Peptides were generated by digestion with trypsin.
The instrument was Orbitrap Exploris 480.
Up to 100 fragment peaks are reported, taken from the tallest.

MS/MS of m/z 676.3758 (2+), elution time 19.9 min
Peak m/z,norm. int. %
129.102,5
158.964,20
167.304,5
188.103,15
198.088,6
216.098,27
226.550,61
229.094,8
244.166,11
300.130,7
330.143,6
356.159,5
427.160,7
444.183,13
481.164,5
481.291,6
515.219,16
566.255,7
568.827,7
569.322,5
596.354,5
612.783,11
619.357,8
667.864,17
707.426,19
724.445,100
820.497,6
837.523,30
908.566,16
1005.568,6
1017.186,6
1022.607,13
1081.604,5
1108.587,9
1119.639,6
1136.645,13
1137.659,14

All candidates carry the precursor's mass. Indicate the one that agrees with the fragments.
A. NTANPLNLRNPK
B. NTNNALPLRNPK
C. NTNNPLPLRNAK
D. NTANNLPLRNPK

Choose B, NTNNALPLRNPK.

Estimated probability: 0.99
Ion assignments: [(129.102, "y1-18"), (188.103, "a2"), (198.088, "b2-18"), (216.098, "b2"), (229.094, "NN internal"), (244.166, "y2"), (300.130, "NNA internal"), (330.143, "b3"), (427.160, "b4-17"), (444.183, "b4"), (481.291, "PLRN internal"), (515.219, "b5"), (568.827, "y10^2"), (619.357, "y11^2"), (667.864, "precursor-17^2"), (707.426, "y6-17"), (724.445, "y6"), (820.497, "y7-17"), (837.523, "y7"), (908.566, "y8"), (1005.568, "y9-17"), (1022.607, "y9"), (1108.587, "b10"), (1119.639, "y10-17"), (1136.645, "y10"), (1137.659, "y10 isotope")]